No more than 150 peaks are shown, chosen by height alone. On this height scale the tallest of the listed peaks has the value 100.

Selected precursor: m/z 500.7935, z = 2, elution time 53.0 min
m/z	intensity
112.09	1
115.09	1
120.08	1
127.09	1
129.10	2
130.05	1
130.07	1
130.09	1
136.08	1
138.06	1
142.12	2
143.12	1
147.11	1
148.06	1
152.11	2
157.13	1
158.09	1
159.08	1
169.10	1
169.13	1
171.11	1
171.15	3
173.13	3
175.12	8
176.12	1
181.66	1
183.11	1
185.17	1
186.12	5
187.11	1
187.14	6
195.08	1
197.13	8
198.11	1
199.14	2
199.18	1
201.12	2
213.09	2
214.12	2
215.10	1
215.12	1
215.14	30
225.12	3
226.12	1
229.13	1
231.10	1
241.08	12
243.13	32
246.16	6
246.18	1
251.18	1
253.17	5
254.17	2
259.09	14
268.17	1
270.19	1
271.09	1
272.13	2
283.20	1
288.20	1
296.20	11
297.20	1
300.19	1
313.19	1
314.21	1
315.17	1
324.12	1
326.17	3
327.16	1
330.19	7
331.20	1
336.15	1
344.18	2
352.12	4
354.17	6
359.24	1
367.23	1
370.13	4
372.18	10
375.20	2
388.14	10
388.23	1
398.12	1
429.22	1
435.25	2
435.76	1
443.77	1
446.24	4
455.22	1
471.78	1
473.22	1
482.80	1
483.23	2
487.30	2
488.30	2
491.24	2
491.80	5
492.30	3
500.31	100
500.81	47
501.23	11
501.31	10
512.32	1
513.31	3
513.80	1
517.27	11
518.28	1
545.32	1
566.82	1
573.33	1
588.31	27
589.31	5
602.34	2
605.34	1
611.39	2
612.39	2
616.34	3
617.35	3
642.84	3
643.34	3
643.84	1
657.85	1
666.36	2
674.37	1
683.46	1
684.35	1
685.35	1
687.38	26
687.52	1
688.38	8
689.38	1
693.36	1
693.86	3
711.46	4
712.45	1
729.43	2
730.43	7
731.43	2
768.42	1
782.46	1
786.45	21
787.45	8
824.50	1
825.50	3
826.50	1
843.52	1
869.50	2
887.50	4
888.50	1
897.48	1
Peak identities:
| m/z | ion |
|---|---|
| 112.09 | imm R-NH3 |
| 143.12 | internal VA-CO |
| 158.09 | y1-NH3 |
| 171.11 | internal VA |
| 171.15 | internal VV-CO |
| 173.13 | internal TV-CO |
| 175.12 | y1 |
| 176.12 | y1 iso1 |
| 183.11 | internal TV-H2O |
| 187.14 | a2 |
| 197.13 | b2-H2O |
| 199.14 | internal VV |
| 201.12 | internal TV |
| 214.12 | internal AAA |
| 215.14 | b2 |
| 229.13 | y2-NH3 |
| 246.16 | y2 |
| 296.20 | b3-H2O |
| 297.20 | b3-H2O iso1 |
| 300.19 | internal TVV |
| 313.19 | internal VAAA |
| 314.21 | b3 |
| 375.20 | y3 |
| 446.24 | y4 |
| 517.27 | y5 |
| 518.28 | y5 iso1 |
| 588.31 | y6 |
| 589.31 | y6 iso1 |
| 687.38 | y7 |
| 688.38 | y7 iso1 |
| 786.45 | y8 |
| 787.45 | y8 iso1 |
| 887.50 | y9 |
| 888.50 | y9 iso1 |
Best candidate: LTVVAAAEAR (99%)
Formula: C43H77N13O14
Calculated monoisotopic mass: 999.5713 Da
Matched intensity: 33%
Cleavages seen: 9 of 9
Source protein: Possible transcriptional regulatory protein (Rv0339c, O33269)
Residues: 113-122
Observed mass: 999.572 Da
Likely interfering peptide: LRLEVVNR [z=2] - y4 487.30, b4 512.32, y5 616.34, y6 729.43, b7 824.50

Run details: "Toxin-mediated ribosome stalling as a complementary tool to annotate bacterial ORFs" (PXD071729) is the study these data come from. Sample: Mycobacterium tuberculosis H37Rv. Cleavage enzyme: trypsin. For these measurements the instrument was Orbitrap Eclipse.